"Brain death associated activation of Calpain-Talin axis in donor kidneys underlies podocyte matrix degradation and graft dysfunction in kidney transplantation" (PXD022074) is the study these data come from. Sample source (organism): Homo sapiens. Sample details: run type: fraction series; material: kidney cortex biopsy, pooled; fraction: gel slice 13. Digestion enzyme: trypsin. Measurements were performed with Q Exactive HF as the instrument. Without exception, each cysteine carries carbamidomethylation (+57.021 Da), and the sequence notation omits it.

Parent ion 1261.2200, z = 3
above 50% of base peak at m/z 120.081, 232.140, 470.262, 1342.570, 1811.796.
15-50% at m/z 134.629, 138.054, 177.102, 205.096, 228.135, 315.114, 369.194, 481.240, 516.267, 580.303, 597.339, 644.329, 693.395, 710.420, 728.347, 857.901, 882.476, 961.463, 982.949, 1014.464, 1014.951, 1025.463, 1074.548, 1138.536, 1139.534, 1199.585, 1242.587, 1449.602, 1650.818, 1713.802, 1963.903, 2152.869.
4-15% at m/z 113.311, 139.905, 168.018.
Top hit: GFSQEELETCM[Oxidation]INQAPGCPDYSILSFM[Oxidation]GAFHGR
Estimated probability: 0.90
Elemental formula: C162H241N43O54S4
Monoisotopic mass: 3780.6317 Da
Share of listed intensity explained: 41%
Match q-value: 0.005
Source protein: 4-aminobutyrate aminotransferase, mitochondrial (ABAT, P80404)
Protein positions: 188-220
Observed mass: 3780.638 Da
Order not shown by the fragments: G1-F2, S3-A15, P16-C18, P19-I23, S25-M27, G28-A29, G32-R33
Annotated peaks: 232.140 is y2, 369.194 is y3, 516.267 is y4, 644.329 is y6, 1025.463 is y9, 1138.536 is y10, 1713.802 is y15, 1014.464 is y18++, 205.096 is b2, 961.463 is y9-CH4SO, 1074.548 is y10-CH4SO, 1963.903 is y18-CH4SO, 177.102 is a2, 315.114 is internal PGC, 120.081 is imm F, 1139.534 is y10 isotope